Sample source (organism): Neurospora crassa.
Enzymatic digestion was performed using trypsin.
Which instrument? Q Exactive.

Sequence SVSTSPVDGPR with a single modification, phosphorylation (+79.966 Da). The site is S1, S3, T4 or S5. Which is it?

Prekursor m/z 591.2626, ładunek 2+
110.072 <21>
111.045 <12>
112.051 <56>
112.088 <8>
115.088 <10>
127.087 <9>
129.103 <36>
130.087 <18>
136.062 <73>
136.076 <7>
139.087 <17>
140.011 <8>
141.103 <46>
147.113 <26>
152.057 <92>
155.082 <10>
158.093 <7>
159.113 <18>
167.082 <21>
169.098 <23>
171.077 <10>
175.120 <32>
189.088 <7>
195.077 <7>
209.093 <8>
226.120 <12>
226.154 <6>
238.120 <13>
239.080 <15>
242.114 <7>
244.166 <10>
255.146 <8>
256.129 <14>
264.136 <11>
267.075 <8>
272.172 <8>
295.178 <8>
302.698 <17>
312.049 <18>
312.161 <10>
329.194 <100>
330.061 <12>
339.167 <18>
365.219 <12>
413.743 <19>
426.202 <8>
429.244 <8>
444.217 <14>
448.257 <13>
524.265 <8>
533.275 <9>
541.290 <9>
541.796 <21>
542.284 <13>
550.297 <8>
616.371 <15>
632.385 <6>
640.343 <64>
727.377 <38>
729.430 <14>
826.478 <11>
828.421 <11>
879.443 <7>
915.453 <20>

Supporting ion data: b2 at 267.075 and y9 at 915.453. Fit: S1, not S3. Fits S1, not T4: b2 at 267.075, y8 at 828.421 and y9 at 915.453. y7 at 727.377, y8 at 828.421 and y9 at 915.453: consistent with S1, not with S5. Localized to S1: S[Phospho]VSTSPVDGPR.

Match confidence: near certain
Peak identities:
mz,ion
175.12,y1
272.17,y2
329.19,y3
444.22,y4
640.34,y6
727.38,y7
828.42,y8
915.45,y9
267.08,b2
158.09,y1-17
255.15,y2-17
169.10,b2-98
256.13,b3-98
140.01,a1
239.08,a2
542.28,p-98^2
112.09,imm R-17